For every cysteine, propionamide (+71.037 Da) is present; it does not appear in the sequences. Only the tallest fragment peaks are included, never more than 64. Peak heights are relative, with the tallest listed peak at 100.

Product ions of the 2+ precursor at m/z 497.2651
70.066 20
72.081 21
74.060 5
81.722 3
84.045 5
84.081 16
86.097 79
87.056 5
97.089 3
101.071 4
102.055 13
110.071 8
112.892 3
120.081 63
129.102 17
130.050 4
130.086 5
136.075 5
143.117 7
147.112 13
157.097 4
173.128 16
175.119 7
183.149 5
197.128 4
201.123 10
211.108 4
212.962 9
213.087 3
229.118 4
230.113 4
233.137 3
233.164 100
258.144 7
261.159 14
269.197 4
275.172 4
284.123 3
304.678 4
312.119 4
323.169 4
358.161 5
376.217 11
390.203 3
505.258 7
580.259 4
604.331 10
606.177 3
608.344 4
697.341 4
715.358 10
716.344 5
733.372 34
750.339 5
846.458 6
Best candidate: FIEVETQK
Assignment confidence: more likely than not, 80%
Alternatives: FIEEEKAK (less likely, 20%)
Neutral mass: 992.516 Da
Annotated peaks for the first candidate: a2 (233.164); imm(L/I) (86.097); imm(F) (120.081); y6 (733.372); imm(V) (72.081); y1-18 (129.102); imm(K-17) (84.081); b2 (261.159); imm(E) (102.055); y1 (147.112); y3 (376.217); y5 (604.331); y6-18 (715.358); internal EV-28 (201.123); y2-17 (258.144); y4 (505.258); y7 (846.458); internal EVE (358.161); imm(E-18) (84.045); y6-17 (716.344); imm(T) (74.060); y1-17 (130.086); internal EV (229.118); internal TQ (230.113); imm(Q) (101.071); internal EV-18 (211.108); y2 (275.172); b3 (390.203)

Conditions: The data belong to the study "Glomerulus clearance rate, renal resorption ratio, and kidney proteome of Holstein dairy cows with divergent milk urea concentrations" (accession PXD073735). Organism: Bos taurus. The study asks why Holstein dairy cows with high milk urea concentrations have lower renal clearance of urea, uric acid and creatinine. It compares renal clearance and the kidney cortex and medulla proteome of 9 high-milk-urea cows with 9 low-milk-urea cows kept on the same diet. Experimental condition: strain: German Holstein; material: kidney cortex and medulla; medium: total mixed ration, 15% crude protein. The digestion used trypsin. The data come from Q Exactive HF.